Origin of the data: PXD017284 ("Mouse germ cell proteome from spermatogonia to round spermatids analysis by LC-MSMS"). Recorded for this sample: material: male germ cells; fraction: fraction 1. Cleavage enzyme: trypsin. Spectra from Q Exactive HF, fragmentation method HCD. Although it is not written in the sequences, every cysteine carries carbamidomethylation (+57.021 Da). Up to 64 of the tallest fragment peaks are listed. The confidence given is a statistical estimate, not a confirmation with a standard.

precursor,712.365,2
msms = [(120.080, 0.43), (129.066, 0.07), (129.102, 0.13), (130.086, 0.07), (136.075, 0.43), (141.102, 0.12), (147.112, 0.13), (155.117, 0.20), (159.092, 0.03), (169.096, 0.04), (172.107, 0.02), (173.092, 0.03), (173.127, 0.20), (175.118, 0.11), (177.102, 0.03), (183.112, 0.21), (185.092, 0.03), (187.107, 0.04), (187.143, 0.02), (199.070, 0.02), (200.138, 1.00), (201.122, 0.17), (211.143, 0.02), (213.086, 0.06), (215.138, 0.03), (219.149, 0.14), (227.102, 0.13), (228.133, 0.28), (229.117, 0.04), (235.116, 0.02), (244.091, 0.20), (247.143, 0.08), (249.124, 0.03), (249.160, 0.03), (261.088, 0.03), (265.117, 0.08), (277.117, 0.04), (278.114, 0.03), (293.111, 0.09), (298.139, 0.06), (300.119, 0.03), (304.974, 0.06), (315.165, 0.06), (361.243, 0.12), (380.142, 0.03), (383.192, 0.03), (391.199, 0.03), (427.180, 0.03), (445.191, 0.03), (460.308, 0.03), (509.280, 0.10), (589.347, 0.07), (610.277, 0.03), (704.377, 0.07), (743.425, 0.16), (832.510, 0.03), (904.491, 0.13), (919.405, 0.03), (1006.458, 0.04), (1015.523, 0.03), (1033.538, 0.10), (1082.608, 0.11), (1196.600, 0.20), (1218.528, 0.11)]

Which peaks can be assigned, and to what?
y1+ = 147.112; y3+ = 361.243; y4+ = 460.308; y5+ = 589.347; y6+ = 704.377; y8+ = 904.491; y9+ = 1033.538; y10+ = 1196.600; b2+ = 228.133; b3+ = 391.199; y1-H2O+ = 129.102; y1-NH3+ = 130.086; y9-H2O+ = 1015.523; a2+ = 200.138; int(SL-CO) = 173.127; int(SL-H2O) = 183.112; int(TI-CO) = 187.143; int(SL) = 201.122; int(TI) = 215.138; int(LD) = 229.117; int(YE-CO) = 265.117; int(YE) = 293.111; int(YES) = 380.142; int(ESLD) = 445.191; immonium Y = 136.075

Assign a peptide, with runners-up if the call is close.
NIYESLDEVTIK
Confidence in the match: 99%
Alternatives: none found

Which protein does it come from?
Ubiquitin carboxyl-terminal hydrolase 34 (Usp34, Q6ZQ93), residues 2077 to 2088.

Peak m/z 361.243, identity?
The peak at m/z 361.243 belongs to y3+, i.e. the last 3 residues (TIK), charge 1+.

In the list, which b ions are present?
b2 and b3.